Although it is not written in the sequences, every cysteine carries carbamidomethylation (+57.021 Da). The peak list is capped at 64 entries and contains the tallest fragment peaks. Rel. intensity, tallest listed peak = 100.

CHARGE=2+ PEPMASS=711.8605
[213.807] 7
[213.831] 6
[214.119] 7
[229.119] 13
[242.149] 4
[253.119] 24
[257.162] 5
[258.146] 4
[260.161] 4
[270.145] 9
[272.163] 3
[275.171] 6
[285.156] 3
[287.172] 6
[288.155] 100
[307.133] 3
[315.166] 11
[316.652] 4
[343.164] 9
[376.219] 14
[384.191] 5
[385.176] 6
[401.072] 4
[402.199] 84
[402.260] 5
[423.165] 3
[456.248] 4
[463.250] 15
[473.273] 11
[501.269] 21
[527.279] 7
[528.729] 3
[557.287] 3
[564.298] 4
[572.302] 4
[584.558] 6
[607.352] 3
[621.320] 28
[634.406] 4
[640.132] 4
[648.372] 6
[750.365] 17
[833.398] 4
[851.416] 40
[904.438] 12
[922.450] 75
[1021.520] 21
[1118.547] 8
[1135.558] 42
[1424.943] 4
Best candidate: SK(+72.02)NVATEGTSTQK, probability 75%
Marked peaks: NV internal = 214.119, y2-H2O+ = 257.162, y2-NH3+ = 258.146, a2+ = 260.161, b2-H2O+ = 270.145, VAT internal = 272.163, y2+ = 275.171, NVA internal = 285.156, K(+72.02)N-CO internal = 287.172, b2+ = 288.155, K(+72.02)N internal = 315.166, y3+ = 376.219, b3-H2O+ = 384.191, b3-NH3+ = 385.176, b3+ = 402.199, y4+ = 463.250, a4+ = 473.273, b4+ = 501.269, y5+ = 564.298, b5+ = 572.302, y6+ = 621.320, y7+ = 750.365, y8-H2O+ = 833.398, y8+ = 851.416, y9-H2O+ = 904.438, y9+ = 922.450, y10+ = 1021.520, y11+ = 1135.558

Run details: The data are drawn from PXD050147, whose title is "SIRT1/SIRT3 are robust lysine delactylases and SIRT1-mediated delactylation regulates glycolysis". The sample is from Homo sapiens. The study asks whether the sirtuins SIRT1 and SIRT3 remove lysine lactylation (Kla) and which proteins they target. Proteins from wild-type, SIRT1 knockout and SIRT3 knockout HepG2 cells were digested, and lactylated or acetylated peptides were enriched with pan-specific antibodies and quantified. Experimental condition: strain: HepG2; material: cells; health: hepatoblastoma; genotype: SIRT1 knockout; extract: lysine lactylation peptide enrichment (pan anti-Kla). Cleaved with trypsin. Precursors were fragmented using HCD; instrument: Q Exactive HF.